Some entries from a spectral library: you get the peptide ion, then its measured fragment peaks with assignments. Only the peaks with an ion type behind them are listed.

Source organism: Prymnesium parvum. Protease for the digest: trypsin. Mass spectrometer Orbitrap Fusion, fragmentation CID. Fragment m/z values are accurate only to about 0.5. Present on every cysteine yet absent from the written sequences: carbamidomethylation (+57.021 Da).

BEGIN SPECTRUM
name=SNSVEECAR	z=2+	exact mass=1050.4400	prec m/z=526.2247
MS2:
664.3: 308 y5; 535.2: 84 y4; 517.7: 920 precursor-H2O 2+; 500.3: 106 b5-H2O isotope; 499.3: 339 b5-H2O; 388.2: 98 b4 or y3-H2O;
370.2: 313 b4-H2O; 272.2: 205 b3-NH3; 271.1: 89 b3-H2O; 268.1: 999 y4 2+; 202.1: 229 b2; 175.1: 137 y1
END SPECTRUM
Confidence: 99%

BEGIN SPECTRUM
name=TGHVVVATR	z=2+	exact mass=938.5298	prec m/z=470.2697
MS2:
645.4: 259 y6 isotope; 644.5: 546 y6; 593.4: 96 b6; 546.4: 293 y5 isotope; 545.4: 853 y5; 494.3: 212 b5;
461.2: 323 precursor-H2O 2+; 446.3: 284 y4; 396.2: 103 b4 isotope; 395.3: 482 b4; 391.3: 999 y7 2+; 367.2: 131 a4;
347.3: 188 y3; 296.2: 546 b3; 175.1: 129 y1
END SPECTRUM
Confidence: 99%

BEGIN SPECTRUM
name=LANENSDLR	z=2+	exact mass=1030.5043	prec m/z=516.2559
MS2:
848.4: 100 y7 isotope; 847.4: 204 y7; 745.3: 42 b7 isotope; 744.3: 127 b7; 733.3: 55 y6; 604.4: 150 y5;
542.3: 40 b5; 507.7: 469 precursor-H2O 2+; 490.4: 110 y4; 428.2: 74 b4; 424.2: 108 y7 2+; 403.2: 66 y3;
386.2: 38 y3-NH3; 288.2: 999 y2; 185.1: 94 b2; 175.1: 84 y1
END SPECTRUM
Confidence: 99%

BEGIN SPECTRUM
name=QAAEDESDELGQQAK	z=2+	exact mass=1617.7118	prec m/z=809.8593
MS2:
1455.6: 60 b14-NH3; 1419.8: 55 y13; 1348.6: 58 y12; 1220.7: 146 y11 isotope; 1219.6: 281 y11; 1104.5: 168 y10;
1088.6: 77 b10; 1071.4: 117 b10-NH3; 975.5: 329 y9; 958.3: 168 b9-NH3; 889.5: 81 y8 isotope; 888.5: 176 y8;
829.3: 60 b8-NH3; 800.9: 999 precursor-H2O 2+; 774.4: 53 y7 isotope; 773.5: 136 y7; 714.3: 115 b7-NH3; 645.4: 103 y6 isotope;
644.4: 341 y6; 627.3: 245 b6-NH3; 532.3: 115 y5 isotope; 531.3: 574 y5; 515.2: 58 b5; 498.1: 113 b5-NH3;
497.2: 66 b5-H2O; 474.3: 78 y4; 383.3: 45 b4-NH3; 346.2: 142 y3; 329.1: 44 y3-NH3
END SPECTRUM
Confidence: 99%